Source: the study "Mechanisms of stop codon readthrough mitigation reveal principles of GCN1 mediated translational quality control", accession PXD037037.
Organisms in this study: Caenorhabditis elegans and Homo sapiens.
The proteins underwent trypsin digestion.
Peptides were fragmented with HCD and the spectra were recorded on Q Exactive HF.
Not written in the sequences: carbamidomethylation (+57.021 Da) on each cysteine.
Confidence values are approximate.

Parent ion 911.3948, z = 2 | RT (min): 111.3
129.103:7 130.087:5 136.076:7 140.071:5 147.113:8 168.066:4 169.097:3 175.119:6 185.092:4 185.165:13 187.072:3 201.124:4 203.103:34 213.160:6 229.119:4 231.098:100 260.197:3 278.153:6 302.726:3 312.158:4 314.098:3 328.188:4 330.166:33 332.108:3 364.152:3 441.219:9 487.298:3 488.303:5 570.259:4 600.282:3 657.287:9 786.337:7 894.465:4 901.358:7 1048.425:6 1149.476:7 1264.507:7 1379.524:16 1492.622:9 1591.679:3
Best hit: TEVIDDTFDESEYMK, 99%
Chemical formula: C78H116N16O32S
Theoretical neutral mass: 1820.7662 Da
Matched intensity: 88%
Bond coverage: 13 of 14
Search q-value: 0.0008
Protein match: 39S ribosomal protein L55, mitochondrial (mrpl-55, Q9TYJ8)
Species: Caenorhabditis elegans
Precursor neutral mass: 1820.775 Da
Fragment ions: 129.10 (y1-H2O), 130.09 (y1-NH3), 136.08 (imm(Y)), 147.11 (y1), 185.17 (int. VI-CO), 201.12 (int. EV-CO), 203.10 (a2), 213.16 (int. VI), 229.12 (int. EV), 231.10 (b2), 278.15 (y2), 312.16 (b3-H2O), 314.10 (int. DDT-H2O), 328.19 (int. VID), 330.17 (b3), 332.11 (int. DDT), 364.15 (int. DTF), 441.22 (y3), 570.26 (y4), 657.29 (y5), 786.34 (y6), 901.36 (y7), 1048.43 (y8), 1149.48 (y9), 1264.51 (y10), 1379.52 (y11), 1492.62 (y12), 1591.68 (y13)